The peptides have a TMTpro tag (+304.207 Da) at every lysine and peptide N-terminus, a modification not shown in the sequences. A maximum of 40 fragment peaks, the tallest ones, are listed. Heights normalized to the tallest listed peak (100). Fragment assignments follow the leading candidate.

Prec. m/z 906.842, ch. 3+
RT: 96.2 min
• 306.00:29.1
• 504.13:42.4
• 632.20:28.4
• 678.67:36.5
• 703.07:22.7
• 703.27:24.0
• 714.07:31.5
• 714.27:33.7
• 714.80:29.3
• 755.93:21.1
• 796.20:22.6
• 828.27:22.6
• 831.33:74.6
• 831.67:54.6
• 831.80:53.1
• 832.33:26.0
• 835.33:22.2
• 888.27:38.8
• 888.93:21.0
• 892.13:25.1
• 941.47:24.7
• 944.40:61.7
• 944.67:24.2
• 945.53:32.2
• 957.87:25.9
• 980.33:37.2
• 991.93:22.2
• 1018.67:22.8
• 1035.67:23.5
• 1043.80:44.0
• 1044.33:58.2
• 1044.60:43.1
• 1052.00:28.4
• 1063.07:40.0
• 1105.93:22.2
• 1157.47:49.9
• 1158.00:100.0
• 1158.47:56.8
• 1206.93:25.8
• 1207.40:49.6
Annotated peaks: 1158.00 (b18++); 831.33 (y7); 944.40 (y8); 1044.33 (b16++); 831.67 (b12++); 1207.40 (b19++); 504.13 (y4); 888.27 (b13++); 714.27 (b10++); 306.00 (y2); 632.20 (y5); 944.67 (b14++); 703.27 (y6); 796.20 (b11++)
Interpretation: NMLLQNPQLAYALLQAQVVMR 0.90
PTMs: only the fixed ones
Elemental formula: C115[13C]7H205N31[15N]2O32S2
Intensity explained: 44%
Bonds covered: 10 of 20
Order not shown by the fragments: N1-A10, M20-R21

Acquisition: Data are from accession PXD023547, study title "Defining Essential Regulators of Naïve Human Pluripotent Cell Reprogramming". Sample species: Homo sapiens. Sample details: material: pluripotent stem cell chromatin; extract: anti-PCGF3+5 chromatin immunoprecipitation (RIME). The proteins had been digested by trypsin. Acquisition: CID on Orbitrap Fusion Lumos. Fragment m/z values are accurate only to about 0.5.